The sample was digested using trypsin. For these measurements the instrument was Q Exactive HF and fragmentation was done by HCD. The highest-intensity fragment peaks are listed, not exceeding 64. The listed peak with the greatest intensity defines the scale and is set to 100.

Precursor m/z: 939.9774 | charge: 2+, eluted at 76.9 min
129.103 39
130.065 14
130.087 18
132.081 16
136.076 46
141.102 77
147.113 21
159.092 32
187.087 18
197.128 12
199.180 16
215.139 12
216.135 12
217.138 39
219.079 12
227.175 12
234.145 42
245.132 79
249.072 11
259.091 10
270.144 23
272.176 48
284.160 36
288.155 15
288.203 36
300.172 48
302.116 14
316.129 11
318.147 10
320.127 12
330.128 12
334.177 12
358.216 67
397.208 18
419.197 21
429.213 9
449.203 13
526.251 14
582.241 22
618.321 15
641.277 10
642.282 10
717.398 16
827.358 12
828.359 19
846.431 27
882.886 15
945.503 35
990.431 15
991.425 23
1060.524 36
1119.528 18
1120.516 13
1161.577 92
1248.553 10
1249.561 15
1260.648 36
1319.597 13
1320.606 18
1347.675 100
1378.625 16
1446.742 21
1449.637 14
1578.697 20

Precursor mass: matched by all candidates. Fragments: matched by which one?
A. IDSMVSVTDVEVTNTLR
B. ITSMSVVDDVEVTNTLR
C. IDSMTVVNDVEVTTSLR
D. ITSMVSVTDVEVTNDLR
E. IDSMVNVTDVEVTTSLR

D, that is, ITSMVSVTDVEVTNDLR.

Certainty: 99%
Peak identities:
y2: 288.203
y5: 618.321
y7: 846.431
y8: 945.503
y9: 1060.524
y10: 1161.577
y11: 1260.648
y12: 1347.675
y13: 1446.742
b2: 215.139
b2-H2O: 197.128
b3-H2O: 284.160
int(SVT-H2O): 270.144
int(SVT): 288.155
int(TSM-H2O): 302.116
int(SMV): 318.147
int(TSM): 320.127
int(TSMV): 419.197
Probably co-isolated: LWEEAEKYWDEYSK (2+), giving y1 147.113, y2 234.145, b2 300.172, y3 397.208, b3 429.213, y4 526.251, y5 641.277, y6 827.358